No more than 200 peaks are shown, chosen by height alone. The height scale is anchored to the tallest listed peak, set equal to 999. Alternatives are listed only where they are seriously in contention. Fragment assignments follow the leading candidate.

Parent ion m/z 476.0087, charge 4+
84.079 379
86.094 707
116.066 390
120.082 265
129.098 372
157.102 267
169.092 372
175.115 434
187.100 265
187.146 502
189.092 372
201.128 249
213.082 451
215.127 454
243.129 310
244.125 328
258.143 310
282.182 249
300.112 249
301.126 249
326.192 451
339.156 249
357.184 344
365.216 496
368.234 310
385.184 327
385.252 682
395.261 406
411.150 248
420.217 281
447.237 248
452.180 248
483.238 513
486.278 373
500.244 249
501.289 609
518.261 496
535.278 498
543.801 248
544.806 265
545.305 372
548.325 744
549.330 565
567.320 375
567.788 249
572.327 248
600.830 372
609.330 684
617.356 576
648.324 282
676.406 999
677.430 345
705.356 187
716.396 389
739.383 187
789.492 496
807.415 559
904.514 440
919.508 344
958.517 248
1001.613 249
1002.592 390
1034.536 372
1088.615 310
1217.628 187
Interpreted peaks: 175.12: y1; 385.25: y3; 548.33: y4; 676.41: y5; 789.49: y6; 904.51: y7; 501.29: y8++; 1088.62: y9; 544.81: y9++; 1217.63: y10; 609.33: y10++; 716.40: y12++; 357.18: b4; 807.42: b15++; 368.23: y3-NH3; 258.14: a3; 282.18: internal-PAI; 84.08: imm. K-NH3; 86.09: imm. L/I; 549.33: y4 13C
Peptide call: STPAITLESPDIKYPLR [confident]
Precursor mass error: -13.1 ppm
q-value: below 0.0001
From protein: NADH-cytochrome b5 reductase 3 (CYB5R3, P00387)
Protein positions: 30-46
Organism: Homo sapiens
Order not shown by the fragments: S1-A4, T6-L7

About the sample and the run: Origin (species): Homo sapiens. Proteolytic enzyme: trypsin. The instrument used was TripleTOF 5600.